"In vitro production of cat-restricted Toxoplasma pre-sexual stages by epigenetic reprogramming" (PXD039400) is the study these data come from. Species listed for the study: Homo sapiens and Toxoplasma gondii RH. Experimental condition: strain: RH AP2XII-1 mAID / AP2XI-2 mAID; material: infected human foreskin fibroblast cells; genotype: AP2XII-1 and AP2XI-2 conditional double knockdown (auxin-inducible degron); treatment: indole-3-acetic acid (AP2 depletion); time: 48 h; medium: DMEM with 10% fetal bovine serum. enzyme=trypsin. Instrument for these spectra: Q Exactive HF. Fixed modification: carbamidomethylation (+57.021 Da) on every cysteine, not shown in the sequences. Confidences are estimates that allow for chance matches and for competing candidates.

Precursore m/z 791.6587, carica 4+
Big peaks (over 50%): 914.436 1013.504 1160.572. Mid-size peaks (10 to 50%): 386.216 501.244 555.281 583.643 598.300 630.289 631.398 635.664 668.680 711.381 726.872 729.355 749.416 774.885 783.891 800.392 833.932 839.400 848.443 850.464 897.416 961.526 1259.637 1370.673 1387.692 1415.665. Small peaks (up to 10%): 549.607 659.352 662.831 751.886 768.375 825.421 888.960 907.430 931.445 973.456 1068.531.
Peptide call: HAFEIIHLM[Oxidation]TDKNPIQVFVNAVEN[Deamidated]GGPR, 0.99
Elemental formula: C141H219N39O42S | Theoretical neutral mass: 3162.5921 Da | Intensity explained: 76% | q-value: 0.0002 | Protein match: 40S ribosomal protein S5, putative (BN1205_102420, B9PPE8) | Species: Toxoplasma gondii | Neutral mass: 3162.606 Da | Order not fixed by the main ion series: H1-I5, M9-D11, G25-R28
Assigned peaks: y(9) = 914.436, y(11) = 1160.572, y(10) = 1013.504, y(13) = 1387.692, y(12) = 1259.637, y(8) = 800.392, b(13)(2+) = 783.891, y(4) = 386.216, y(7) = 729.355, b(6) = 711.381, y(6) = 630.289, y(5) = 501.244, b(13)-H2O(2+) = 774.885, b(7) = 848.443, b(17)(3+) = 668.680, y(13)-NH3 = 1370.673, y(9)-NH3 = 897.416, b(12)(2+) = 726.872, b(5) = 598.300, b(14)(3+) = 555.281, b(8) = 961.526, b(16)(3+) = 635.664, b(15)(2+) = 888.960, b(11)(2+) = 662.831